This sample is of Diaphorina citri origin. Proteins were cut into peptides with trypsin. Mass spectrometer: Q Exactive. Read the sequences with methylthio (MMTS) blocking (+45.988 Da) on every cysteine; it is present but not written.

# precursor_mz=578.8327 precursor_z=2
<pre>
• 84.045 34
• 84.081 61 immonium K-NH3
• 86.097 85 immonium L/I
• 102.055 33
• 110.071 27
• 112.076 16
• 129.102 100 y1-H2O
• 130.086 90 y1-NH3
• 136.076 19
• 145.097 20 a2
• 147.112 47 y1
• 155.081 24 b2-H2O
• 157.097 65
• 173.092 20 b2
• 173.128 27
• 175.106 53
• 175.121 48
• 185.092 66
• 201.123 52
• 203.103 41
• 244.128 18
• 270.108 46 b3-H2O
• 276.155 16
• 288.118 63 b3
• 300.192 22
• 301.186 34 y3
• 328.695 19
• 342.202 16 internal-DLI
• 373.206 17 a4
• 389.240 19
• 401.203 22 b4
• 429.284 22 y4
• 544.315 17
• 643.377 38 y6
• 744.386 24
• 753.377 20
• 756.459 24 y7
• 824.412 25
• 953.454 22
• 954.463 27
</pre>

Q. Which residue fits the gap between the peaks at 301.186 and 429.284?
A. The observed gap, 128.098, agrees with the residue mass of lysine (K), 128.095.

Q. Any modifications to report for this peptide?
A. No, there is none to report.

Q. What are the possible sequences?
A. ATDLIVDKPGK
Est. probability: 0.99
Apparently also in the isolation window: TTEANSYLEK/2 at m/z 578.28, with b2 203.103, y2 276.155, y3 389.240, y6 753.377, y7 824.412, y8 953.454